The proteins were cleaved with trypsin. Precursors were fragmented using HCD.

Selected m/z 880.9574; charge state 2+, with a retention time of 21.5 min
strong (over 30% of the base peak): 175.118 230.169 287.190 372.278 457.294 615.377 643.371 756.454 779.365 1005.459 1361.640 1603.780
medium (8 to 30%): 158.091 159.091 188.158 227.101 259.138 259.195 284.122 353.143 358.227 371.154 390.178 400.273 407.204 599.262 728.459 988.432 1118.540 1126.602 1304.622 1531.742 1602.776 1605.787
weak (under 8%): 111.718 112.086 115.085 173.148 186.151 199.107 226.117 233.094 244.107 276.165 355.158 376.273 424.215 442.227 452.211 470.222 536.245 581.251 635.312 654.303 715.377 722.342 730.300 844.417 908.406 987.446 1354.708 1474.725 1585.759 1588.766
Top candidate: [TMT6plex]-GIGWIPEGSVEMTR - very strong
Modified residues: a TMT 6/10/11-plex tag on the N-terminus
Chemical formula: C75[13C]4H126N19[15N]O23S
Theoretical neutral mass: 1759.9130 Da
Share of listed intensity explained: 82%
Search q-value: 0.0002
Neutral mass: 1759.900 Da
Matched peaks: b(4) (643.371), y(9) (1005.459), a(4) (615.377), b(5) (756.454), b(3) (457.294), tag ion (230.169), b(1) (287.190), y(7) (779.365), y(1) (175.118), a(2) (372.278), y(12) (1361.640), b(2) (400.273), a(5) (728.459), y(3) (407.204), y(10) (1118.540), PEGS internal (371.154), y(9)-NH3 (988.432), PEG internal (284.122), PE internal (227.101), PEGSVE internal (599.262), a(1) (259.195), y(2)-NH3 (259.138), y(1)-NH3 (158.091), y(11) (1304.622), immonium W (159.091), b(9) (1126.602), y(3)-NH3 (390.178), PEGSV internal (470.222), y(9)-H2O (987.446), PE-CO internal (199.107), y(13) (1474.725), y(8) (908.406), GW internal (244.107), y(4) (536.245), y(2) (276.165), MT internal (233.094), b(11) (1354.708), y(5) (635.312), y(6) (722.342), immonium R-NH3 (112.086)